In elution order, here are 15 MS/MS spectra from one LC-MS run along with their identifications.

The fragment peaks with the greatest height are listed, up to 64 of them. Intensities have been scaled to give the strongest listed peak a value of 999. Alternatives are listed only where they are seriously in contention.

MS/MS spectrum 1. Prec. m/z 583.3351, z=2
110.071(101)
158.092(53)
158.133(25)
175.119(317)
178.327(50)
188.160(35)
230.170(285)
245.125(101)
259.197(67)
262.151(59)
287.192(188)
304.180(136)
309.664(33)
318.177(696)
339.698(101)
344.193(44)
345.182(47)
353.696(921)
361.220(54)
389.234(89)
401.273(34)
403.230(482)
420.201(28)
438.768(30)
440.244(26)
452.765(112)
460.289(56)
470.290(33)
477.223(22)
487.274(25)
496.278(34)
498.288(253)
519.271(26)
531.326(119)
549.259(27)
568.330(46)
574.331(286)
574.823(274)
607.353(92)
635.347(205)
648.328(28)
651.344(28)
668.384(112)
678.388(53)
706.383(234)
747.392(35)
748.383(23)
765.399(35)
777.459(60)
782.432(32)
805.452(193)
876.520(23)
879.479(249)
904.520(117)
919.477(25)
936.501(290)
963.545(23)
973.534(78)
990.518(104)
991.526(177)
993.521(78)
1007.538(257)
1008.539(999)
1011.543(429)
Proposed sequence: [+229.1629]-GPNHAVVSR (99%)
Error: -0.9 ppm
Explained peaks:
mz,ion
110.071,immonium H
158.092,y1-NH3+
175.119,y1+
230.170,intact tag
245.125,y2-NH3+
259.197,a1+
262.151,y2+
287.192,b1+
309.664,b4-NH3++
318.177,b4++
344.193,y3-NH3+
345.182,b5-NH3++
353.696,b5++
361.220,y3+
403.230,b6++
420.201,internal PNHA
440.244,y8++
452.765,b7++
460.289,y4+
470.290,a3+
487.274,b8-H2O++
496.278,b8++
498.288,b3+
519.271,internal PNHAV
531.326,y5+
574.331,prec-H2O++
574.823,prec-NH3++
607.353,a4+
635.347,b4+
668.384,y6+
678.388,a5+
706.383,b5+
765.399,y7-NH3+
777.459,a6+
782.432,y7+
805.452,b6+
879.479,y8+
904.520,b7+

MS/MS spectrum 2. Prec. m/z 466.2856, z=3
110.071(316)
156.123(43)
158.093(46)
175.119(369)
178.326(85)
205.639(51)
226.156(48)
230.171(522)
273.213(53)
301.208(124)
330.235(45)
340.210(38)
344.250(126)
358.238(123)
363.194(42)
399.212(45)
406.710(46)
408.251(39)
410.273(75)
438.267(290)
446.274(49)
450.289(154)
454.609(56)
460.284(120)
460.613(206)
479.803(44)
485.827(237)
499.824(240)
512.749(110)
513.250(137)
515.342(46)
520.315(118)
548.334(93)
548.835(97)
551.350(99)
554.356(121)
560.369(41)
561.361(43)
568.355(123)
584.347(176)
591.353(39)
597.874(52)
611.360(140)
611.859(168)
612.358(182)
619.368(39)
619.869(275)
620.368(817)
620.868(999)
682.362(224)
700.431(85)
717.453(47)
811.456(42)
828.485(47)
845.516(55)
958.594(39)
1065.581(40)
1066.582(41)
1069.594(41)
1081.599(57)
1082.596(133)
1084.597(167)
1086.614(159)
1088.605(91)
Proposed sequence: [+229.1629]-QK[+229.1629]PSVHSR (99%)
Error: -0.2 ppm
Explained peaks:
mz,ion
110.071,immonium H
158.093,y1-NH3+
175.119,y1+
230.171,intact tag
330.235,a1+
399.212,y3+
450.289,b4++
460.284,prec-H2O+++
460.613,prec-NH3+++
499.824,b5++
520.315,y7++
568.355,b6++
682.362,y6+

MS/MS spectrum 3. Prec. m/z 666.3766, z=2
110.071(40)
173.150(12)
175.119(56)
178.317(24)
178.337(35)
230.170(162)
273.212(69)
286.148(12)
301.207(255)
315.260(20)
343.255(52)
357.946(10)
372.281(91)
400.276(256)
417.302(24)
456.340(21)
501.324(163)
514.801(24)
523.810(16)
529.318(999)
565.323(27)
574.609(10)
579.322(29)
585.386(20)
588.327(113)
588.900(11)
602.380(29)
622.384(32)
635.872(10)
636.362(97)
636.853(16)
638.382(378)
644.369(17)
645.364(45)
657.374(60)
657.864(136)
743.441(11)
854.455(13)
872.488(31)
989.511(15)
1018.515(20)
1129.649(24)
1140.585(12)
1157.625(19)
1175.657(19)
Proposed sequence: [+229.1629]-LIETGERER (90%)
Error: -1.6 ppm
Explained peaks:
mz,ion
175.119,y1+
230.170,intact tag
286.148,y2-H2O+
315.260,a1+
343.255,b1+
456.340,b2+
514.801,b7++
579.322,b8++
585.386,b3+
657.374,prec-H2O++
657.864,prec-NH3++
743.441,b5+
872.488,b6+
989.511,y8+
1129.649,a8+
1157.625,b8+

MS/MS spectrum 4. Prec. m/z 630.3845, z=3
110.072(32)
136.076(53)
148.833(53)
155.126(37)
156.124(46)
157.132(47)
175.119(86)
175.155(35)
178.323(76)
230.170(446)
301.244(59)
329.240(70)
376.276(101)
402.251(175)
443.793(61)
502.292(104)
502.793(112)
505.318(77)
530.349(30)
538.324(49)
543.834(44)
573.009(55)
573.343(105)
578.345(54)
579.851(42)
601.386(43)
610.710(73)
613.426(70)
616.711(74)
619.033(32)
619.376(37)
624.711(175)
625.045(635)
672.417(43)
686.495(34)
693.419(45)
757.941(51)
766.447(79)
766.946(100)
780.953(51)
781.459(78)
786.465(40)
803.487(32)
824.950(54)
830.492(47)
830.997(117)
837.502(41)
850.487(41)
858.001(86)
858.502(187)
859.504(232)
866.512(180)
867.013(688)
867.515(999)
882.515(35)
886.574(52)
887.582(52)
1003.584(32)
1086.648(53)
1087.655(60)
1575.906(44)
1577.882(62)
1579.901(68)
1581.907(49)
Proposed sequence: [+229.1629]-VK[+229.1629]AEAEAAREK[+229.1629] (99%)
Error: -1.8 ppm
Explained peaks:
mz,ion
230.170,intact tag
301.244,a1+
329.240,b1+
376.276,y1+
402.251,y5++
443.793,b4++
502.292,y7++
502.793,y7++ isotope
505.318,y2+
543.834,b6++
624.711,prec-NH3+++
686.495,b2+
780.953,y10++
781.459,y10++ isotope
786.465,y5-NH3+
803.487,y5+
886.574,b4+
887.582,b4+ isotope
1003.584,y7+
1086.648,b6+
1087.655,b6+ isotope

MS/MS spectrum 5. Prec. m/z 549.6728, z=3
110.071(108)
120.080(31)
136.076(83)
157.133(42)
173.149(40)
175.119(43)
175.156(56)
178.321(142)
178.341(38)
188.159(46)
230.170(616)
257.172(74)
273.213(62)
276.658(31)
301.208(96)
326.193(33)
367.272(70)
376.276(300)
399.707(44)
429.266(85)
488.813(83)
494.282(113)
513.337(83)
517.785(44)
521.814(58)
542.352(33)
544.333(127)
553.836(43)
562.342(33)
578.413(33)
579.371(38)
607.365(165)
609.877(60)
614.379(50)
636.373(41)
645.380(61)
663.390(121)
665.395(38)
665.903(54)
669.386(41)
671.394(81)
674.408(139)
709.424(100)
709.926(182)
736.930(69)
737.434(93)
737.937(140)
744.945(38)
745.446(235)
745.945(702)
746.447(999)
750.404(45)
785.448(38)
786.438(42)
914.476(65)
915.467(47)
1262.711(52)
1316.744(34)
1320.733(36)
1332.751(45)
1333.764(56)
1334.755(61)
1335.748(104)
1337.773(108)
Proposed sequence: [+229.1629]-AQLENEK[+229.1629]K[+229.1629] (99%)
Error: -0.4 ppm
Explained peaks:
mz,ion
230.170,intact tag
273.213,a1+
301.208,b1+
367.272,y2++
376.276,y1+
429.266,b2+
488.813,y4++
542.352,b3+
544.333,y5-H2O++
609.877,y6++
636.373,b7++
665.395,y7-NH3++
665.903,y7-NH3++ isotope
671.394,b4+
914.476,b6+

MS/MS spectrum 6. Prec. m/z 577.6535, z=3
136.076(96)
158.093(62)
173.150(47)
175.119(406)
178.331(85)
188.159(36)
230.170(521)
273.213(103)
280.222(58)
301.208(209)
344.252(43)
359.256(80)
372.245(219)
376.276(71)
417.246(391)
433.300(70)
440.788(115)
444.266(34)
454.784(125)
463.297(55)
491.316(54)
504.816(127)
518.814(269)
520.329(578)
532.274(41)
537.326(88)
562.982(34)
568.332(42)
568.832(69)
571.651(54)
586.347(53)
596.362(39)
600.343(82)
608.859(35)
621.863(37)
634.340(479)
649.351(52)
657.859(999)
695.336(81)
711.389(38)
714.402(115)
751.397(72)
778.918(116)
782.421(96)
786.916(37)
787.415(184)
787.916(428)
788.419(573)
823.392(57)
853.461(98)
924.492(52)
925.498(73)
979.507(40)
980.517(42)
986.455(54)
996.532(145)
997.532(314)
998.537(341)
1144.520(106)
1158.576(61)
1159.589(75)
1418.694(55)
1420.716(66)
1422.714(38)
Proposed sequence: [+229.1629]-K[+229.1629]GTYQYDLER (99%)
Error: -1.0 ppm
Explained peaks:
mz,ion
136.076,immonium Y
158.093,y1-NH3+
175.119,y1+
230.170,intact tag
417.246,y3+
454.784,b4++
518.814,b5++
532.274,y4+
571.651,prec-H2O+++
600.343,b6++
649.351,b7-NH3++
657.859,b7++
695.336,y5+
714.402,b8++
778.918,b9++
823.392,y6+
986.455,y7+
1144.520,y9+

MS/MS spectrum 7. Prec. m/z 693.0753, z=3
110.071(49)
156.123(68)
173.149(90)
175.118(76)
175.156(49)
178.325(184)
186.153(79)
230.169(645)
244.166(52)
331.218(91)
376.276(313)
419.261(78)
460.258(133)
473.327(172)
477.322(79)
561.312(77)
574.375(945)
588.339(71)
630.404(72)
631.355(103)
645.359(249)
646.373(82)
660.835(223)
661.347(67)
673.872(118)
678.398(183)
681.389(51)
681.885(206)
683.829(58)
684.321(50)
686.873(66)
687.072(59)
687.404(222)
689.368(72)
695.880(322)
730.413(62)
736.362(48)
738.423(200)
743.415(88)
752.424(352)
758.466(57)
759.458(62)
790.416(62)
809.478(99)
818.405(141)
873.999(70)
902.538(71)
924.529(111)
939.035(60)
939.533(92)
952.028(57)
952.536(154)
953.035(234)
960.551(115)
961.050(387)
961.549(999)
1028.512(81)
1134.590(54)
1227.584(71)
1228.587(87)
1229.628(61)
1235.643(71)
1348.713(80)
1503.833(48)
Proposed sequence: [+229.1629]-TETQEK[+229.1629]NTLPTK[+229.1629] (99%)
Error: +0.3 ppm
Explained peaks:
mz,ion
230.169,intact tag
331.218,b1+
376.276,y1+
460.258,b2+
477.322,y2+
561.312,b3+
574.375,y3+
588.339,b6++
630.404,y7++
645.359,b7++
686.873,b8-H2O++
687.072,prec-H2O+++
687.404,prec-NH3+++
689.368,b4+
695.880,b8++
743.415,b9-H2O++
752.424,b9++
790.416,a5+
809.478,y10++
818.405,b5+
873.999,y11++
902.538,y6+
1503.833,b9+

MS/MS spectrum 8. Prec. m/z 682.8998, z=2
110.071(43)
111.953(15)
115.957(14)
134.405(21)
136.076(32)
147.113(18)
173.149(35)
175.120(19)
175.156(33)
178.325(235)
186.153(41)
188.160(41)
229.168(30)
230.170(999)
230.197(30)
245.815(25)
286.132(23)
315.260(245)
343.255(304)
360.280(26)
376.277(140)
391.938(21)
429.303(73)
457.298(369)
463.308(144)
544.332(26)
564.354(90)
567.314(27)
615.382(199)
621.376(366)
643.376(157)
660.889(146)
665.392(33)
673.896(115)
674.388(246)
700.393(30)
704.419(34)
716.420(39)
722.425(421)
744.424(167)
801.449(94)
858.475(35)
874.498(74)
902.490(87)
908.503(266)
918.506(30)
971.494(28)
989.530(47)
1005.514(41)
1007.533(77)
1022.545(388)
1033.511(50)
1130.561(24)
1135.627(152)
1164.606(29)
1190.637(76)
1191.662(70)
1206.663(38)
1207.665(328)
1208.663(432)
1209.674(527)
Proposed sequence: [+229.1629]-LNWTGTSK[+229.1629] (99%)
Error: -1.1 ppm
Explained peaks:
mz,ion
230.170,intact tag
315.260,a1+
343.255,b1+
376.277,y1+
429.303,a2+
457.298,b2+
463.308,y2+
564.354,y3+
615.382,a3+
621.376,y4+
643.376,b3+
673.896,prec-H2O++
674.388,prec-NH3++
704.419,y5-H2O+
722.425,y5+
744.424,b4+
801.449,b5+
874.498,a6+
902.490,b6+
908.503,y6+
989.530,b7+
1005.514,y7-NH3+
1022.545,y7+

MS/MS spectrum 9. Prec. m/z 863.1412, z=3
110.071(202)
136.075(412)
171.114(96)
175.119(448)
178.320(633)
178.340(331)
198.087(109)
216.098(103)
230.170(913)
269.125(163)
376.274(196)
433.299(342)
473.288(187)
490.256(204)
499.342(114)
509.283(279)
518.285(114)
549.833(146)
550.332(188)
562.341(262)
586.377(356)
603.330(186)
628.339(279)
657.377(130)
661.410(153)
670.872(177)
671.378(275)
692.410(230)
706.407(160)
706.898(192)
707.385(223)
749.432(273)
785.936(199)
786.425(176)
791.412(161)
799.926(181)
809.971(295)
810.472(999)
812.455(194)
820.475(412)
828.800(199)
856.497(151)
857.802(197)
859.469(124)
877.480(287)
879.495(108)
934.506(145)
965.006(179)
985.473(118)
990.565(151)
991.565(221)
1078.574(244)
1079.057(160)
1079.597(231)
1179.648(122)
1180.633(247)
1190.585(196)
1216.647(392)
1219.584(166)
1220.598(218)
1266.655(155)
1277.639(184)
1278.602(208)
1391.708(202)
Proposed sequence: [+229.1629]-MEIHK[+229.1629]NEAWLSEVEGK[+229.1629] (90%)
Error: -2.6 ppm
Explained peaks:
mz,ion
110.071,immonium H
230.170,intact tag
376.274,y1+
433.299,y2+
490.256,b2+
562.341,y3+
603.330,b3+
661.410,y4+
670.872,b7++
671.378,b7++ isotope
859.469,y6-H2O+
877.480,y6+
990.565,y7+

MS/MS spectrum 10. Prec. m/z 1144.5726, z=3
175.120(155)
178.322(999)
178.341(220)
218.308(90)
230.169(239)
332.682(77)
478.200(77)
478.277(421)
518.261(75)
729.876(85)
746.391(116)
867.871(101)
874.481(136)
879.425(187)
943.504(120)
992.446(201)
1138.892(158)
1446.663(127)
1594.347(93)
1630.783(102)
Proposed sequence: [+229.1629]-SNSVEMDWVLK[+229.1629]HTGPNSPDTANDGFVR (90%)
Error: -0.6 ppm
Explained peaks:
mz,ion
175.120,y1+
230.169,intact tag
478.277,y4+
746.391,b5+
874.481,b11++
879.425,y8+
992.446,b7+
1138.892,prec-NH3+++
1446.663,y14+

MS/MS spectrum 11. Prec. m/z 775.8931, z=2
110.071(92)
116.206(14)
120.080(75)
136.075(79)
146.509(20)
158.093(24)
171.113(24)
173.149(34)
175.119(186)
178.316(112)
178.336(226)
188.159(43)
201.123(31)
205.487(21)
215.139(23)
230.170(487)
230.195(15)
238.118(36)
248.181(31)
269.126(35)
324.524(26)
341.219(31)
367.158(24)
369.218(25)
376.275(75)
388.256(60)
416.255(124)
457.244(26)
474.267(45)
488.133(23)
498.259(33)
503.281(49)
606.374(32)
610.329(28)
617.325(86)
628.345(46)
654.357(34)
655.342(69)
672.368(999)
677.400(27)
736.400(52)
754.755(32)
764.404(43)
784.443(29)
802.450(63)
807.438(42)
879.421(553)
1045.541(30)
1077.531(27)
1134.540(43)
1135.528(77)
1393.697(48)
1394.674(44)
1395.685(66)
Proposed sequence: [+229.1629]-WSNFDPTGLER (99%)
Error: -0.7 ppm
Explained peaks:
mz,ion
120.080,immonium F
158.093,y1-NH3+
171.113,internal GL
175.119,y1+
230.170,intact tag
388.256,a1+
416.255,b1+
457.244,y4-NH3+
474.267,y4+
498.259,internal PTGLE
503.281,b2+
617.325,b3+
654.357,y6-H2O+
655.342,y6-NH3+
672.368,y6+
736.400,a4+
764.404,b4+
879.421,b5+
1077.531,b7+
1134.540,b8+
1135.528,y10+

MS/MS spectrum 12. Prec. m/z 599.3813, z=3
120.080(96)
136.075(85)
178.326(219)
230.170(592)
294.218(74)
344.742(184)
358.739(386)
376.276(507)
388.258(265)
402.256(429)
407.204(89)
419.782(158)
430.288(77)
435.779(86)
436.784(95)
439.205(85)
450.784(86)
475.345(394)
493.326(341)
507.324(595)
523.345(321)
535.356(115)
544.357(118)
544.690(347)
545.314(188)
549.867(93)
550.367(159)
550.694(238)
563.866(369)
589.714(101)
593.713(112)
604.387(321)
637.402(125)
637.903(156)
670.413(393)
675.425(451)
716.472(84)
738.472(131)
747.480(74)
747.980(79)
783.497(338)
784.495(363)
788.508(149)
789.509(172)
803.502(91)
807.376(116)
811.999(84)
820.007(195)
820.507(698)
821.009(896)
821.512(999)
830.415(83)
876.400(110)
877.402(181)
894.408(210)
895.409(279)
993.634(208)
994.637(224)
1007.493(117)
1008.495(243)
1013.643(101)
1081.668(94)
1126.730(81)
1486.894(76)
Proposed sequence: [+229.1629]-K[+229.1629]ILPESFFK[+229.1629] (90%)
Error: +0.2 ppm
Explained peaks:
mz,ion
120.080,immonium F
230.170,intact tag
294.218,b1++
376.276,y1+
523.345,y2+
563.866,b6++
637.402,b7++
637.903,b7++ isotope
670.413,y3+
1126.730,b6+
Probable second peptide in the scan: [+229.1629]-SLDM[+15.9949]DSIIAEVK[+229.1629], 3+, precursor 599.00. Ions: b2+ 430.288, y2+ 475.345, b3+ 545.314, y3+ 604.387, y4+ 675.425, y5+ 788.508, b5+ 807.376, b6+ 894.408, b7+ 1007.493

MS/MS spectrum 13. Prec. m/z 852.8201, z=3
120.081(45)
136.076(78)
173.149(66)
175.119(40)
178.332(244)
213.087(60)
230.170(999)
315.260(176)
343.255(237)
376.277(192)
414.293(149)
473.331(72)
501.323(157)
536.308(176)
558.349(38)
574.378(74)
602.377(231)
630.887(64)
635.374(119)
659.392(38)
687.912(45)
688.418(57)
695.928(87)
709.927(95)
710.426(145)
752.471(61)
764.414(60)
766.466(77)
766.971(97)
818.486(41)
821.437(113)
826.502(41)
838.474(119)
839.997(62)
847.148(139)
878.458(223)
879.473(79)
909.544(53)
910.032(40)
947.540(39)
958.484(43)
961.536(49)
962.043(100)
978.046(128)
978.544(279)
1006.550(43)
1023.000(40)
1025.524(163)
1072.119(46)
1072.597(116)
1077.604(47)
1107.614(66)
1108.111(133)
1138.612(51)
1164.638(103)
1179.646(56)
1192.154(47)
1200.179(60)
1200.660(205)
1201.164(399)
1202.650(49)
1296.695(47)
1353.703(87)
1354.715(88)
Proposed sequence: [+229.1629]-LASTPFK[+229.1629]GGTLFGGEVC[+57.0215]K[+229.1629] (99%)
Error: -0.2 ppm
Explained peaks:
mz,ion
120.081,immonium F
230.170,intact tag
315.260,a1+
343.255,b1+
376.277,y1+
414.293,b2+
473.331,a3+
501.323,b3+
536.308,y2+
574.378,a4+
602.377,b4+
630.887,b8++
635.374,y3+
659.392,b9++
709.927,b10++
710.426,b10++ isotope
764.414,y4+
766.466,b11++
766.971,b11++ isotope
821.437,y5+
839.997,b12++
847.148,prec-NH3+++
878.458,y6+
961.536,b15++
962.043,b15++ isotope
978.046,y14++
978.544,y14++ isotope
1025.524,y7+
1107.614,y17++
1108.111,y17++ isotope
1138.612,y8+
1296.695,y10+
1353.703,y11+
1354.715,y11+ isotope

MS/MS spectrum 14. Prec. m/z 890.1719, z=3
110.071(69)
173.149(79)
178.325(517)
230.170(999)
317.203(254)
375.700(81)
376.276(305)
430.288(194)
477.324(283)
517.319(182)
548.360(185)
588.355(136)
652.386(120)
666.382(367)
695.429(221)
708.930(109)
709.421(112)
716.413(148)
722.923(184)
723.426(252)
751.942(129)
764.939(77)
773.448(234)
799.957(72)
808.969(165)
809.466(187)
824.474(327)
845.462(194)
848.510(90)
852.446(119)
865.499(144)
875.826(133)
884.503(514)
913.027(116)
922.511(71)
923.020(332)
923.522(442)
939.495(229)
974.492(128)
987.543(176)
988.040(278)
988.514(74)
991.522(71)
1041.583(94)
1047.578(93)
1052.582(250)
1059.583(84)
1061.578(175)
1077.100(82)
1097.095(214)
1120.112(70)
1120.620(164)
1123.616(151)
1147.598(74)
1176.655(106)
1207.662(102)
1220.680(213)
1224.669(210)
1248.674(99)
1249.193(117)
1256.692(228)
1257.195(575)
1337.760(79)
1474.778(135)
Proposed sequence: [+229.1629]-SLSAQEEK[+229.1629]ITALDEFATK[+229.1629] (99%)
Error: -0.0 ppm
Explained peaks:
mz,ion
230.170,intact tag
317.203,b1+
376.276,y1+
430.288,b2+
477.324,y2+
517.319,b3+
548.360,y3+
588.355,b4+
666.382,b8++
695.429,y4+
716.413,b5+
722.923,b9++
723.426,b9++ isotope
764.939,b10-NH3++
773.448,b10++
799.957,b11-H2O++
808.969,b11++
809.466,b11++ isotope
824.474,y5+
845.462,b6+
865.499,b12++
884.503,prec-NH3+++
923.020,b13++
923.522,b13++ isotope
939.495,y6+
974.492,b7+
987.543,b14++
988.040,b14++ isotope
1052.582,y7+
1120.112,y16++
1120.620,y16++ isotope
1123.616,y8+
1176.655,y17++
1224.669,y9+
1337.760,y10+

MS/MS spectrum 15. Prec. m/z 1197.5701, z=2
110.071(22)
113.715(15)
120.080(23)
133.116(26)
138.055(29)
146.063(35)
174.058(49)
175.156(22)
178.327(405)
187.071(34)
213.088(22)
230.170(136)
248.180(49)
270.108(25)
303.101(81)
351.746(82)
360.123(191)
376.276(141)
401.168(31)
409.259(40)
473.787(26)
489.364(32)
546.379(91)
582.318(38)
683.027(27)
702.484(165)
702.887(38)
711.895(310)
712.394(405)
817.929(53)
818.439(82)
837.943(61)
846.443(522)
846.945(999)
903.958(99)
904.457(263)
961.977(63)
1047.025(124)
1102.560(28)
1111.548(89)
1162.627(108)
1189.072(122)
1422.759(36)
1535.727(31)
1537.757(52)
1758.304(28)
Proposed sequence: [+42.0106]-MEGLDDGPDFLSEEDRGLK[+229.1629] (99%)
Error: -0.1 ppm
Explained peaks:
mz,ion
120.080,immonium F
146.063,a1+
174.058,b1+
187.071,internal EG
213.088,internal PD
230.170,intact tag
270.108,internal DGP
303.101,b2+
360.123,b3+
376.276,y1+
401.168,internal GLDD
489.364,y2+
546.379,y3+
702.484,y4+
702.887,y10-H2O++
711.895,y10++
712.394,y10++ isotope
817.929,y12++
846.443,y13++
846.945,y13++ isotope
903.958,y14++
1162.627,y8+

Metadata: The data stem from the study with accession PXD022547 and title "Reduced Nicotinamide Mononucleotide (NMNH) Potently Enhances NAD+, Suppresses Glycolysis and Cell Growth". The origin of the sample is Homo sapiens. Sample details: material: cultured cells. Enzymatic digestion was performed using trypsin. The measurements used Orbitrap Fusion Lumos as the mass spectrometer and HCD for fragmentation.